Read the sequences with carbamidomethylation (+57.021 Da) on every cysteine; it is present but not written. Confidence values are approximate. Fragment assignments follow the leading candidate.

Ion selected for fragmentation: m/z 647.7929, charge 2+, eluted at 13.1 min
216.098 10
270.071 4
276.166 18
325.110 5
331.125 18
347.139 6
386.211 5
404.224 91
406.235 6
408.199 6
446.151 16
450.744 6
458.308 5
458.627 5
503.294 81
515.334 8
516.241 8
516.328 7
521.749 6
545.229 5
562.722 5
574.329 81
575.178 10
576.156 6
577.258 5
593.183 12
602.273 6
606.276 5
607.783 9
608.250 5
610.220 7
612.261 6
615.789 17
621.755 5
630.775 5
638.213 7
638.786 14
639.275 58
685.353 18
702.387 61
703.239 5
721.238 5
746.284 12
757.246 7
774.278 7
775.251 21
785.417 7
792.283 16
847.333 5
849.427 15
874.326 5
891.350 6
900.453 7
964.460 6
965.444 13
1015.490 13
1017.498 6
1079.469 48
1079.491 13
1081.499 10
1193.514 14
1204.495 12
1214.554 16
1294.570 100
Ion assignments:
- 276.166: y2 +TR
- 404.224: y3 +Q
- 503.294: y4 +V
- 574.329: y5 +A
- 702.387: y6 +Q
- 849.427: y7 +M[Oxidation]
- 964.460: y8 +D
- 1079.469: y9 +D
- 1193.514: y10 +N
- 216.098: b2 +TN
- 331.125: b3 +D
- 446.151: b4 +D
- 593.183: b5 +M[Oxidation]
- 721.238: b6 +Q
- 792.283: b7 +A
- 891.350: b8 +V
- 386.211: y3-H2O
- 685.353: y6-NH3
- 900.453: y8-CH4SO
- 575.178: b5-H2O
- 576.156: b5-NH3
- 703.239: b6-H2O
- 774.278: b7-H2O
- 775.251: b7-NH3
- 874.326: b8-NH3
- 615.789: precursor-CH4SO²⁺
- 638.786: precursor-H2O²⁺
- 639.275: precursor-NH3²⁺
- 1294.570: precursor
- 347.139: internal M[Oxidation]QA
Rank 1: TNDDM[Oxidation]QAVQTR
Est. probability: 90%
Alternative assignments: none close
Modified residues: oxidation on M5
Molecular formula: C49H83N17O22S
Monoisotopic mass: 1293.5619 Da
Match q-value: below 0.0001
Organism: Caulobacter vibrioides
Observed mass: 1293.571 Da

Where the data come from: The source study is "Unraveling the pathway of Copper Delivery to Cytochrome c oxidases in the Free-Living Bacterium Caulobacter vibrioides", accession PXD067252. The sample originates from Caulobacter vibrioides NA1000. Sample conditions: strain: NA1000; material: whole cells. Proteolysis was carried out with trypsin. Measured on timsTOF Pro.